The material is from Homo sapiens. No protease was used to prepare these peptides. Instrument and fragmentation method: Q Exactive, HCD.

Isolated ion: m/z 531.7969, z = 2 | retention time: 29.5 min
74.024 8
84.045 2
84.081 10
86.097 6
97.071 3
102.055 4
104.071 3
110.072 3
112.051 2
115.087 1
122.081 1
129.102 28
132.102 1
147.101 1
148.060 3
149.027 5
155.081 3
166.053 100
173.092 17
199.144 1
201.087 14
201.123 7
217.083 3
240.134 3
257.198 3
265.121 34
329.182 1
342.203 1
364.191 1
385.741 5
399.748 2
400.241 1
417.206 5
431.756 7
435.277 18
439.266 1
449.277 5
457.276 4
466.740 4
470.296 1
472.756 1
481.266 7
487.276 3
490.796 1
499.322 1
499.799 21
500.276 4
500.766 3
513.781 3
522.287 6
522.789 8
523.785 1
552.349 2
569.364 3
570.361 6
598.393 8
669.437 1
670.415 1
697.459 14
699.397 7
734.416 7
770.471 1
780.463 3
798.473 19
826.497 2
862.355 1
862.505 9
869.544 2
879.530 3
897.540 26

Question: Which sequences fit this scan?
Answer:
#1 AEKKIEVVM(+15.99), 0.99

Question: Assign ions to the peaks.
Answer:
y1 166.053
y2 265.121
b8 897.540
prec-64(2+) 499.799
b7 798.473
a2 173.092
b2 201.087
immonium K-17 84.081
y7 862.505
prec-18(2+) 522.789
b6 699.397
y7(2+) 431.756
y2-64 201.123
y6 734.416
immonium L/I 86.097
b5 570.361
b8(2+) 449.277
immonium E 102.055
b4 457.276
y8-18(2+) 487.276
b8-18 879.530
b7-18 780.463
int. KK 257.198
a8 869.544
b5-18 552.349
immonium E-18 84.045
y3 364.191
b3 329.182
a7 770.471
int. VV 199.144
y6-64 670.415
int. IEV 342.203
int. EKKI 499.322
b4-18 439.266
int. KIEV 470.296

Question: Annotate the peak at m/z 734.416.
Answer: m/z 734.416 is due to y6, that is, the last 6 residues (KIEVVM), charge 1+.

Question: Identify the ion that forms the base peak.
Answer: m/z 166.053 is labelled y1, which refers to the last residue (M), charge 1+.

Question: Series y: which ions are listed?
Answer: y1, y2, y3, y6 and y7.